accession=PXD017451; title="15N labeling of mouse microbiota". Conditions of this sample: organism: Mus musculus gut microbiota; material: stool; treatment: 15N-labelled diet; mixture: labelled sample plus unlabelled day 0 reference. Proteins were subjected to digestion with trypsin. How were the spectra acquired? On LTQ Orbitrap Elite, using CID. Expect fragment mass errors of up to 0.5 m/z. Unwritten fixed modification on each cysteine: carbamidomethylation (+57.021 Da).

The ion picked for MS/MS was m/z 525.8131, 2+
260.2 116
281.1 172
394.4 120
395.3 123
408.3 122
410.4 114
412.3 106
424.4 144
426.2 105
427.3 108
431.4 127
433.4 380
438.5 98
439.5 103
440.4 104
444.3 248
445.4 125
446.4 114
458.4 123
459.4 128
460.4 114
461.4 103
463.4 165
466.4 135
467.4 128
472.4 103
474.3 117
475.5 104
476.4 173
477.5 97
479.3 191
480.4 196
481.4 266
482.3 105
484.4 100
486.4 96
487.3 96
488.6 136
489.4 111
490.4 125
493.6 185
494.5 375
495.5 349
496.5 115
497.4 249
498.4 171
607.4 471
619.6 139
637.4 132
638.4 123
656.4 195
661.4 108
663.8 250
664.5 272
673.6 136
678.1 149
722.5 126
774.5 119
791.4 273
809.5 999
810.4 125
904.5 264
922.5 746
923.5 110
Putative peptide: KLSDYAIIK 99%
Modifications: none | Elemental formula: C49H83N11O14 | Calculated mass: 1049.6121 Da | Share of listed intensity explained: 31% | Bonds covered: 6 of 8 | Residues the ladder does not order: Y5-I7
Peak identities: 260.2 = y2, 444.3 = y4 or b4, 607.4 = y5, 661.4 = b6-NH3, 722.5 = y6, 791.4 = b7, 809.5 = y7, 810.4 = y7 M+1, 904.5 = b8, 922.5 = y8, 923.5 = y8 M+1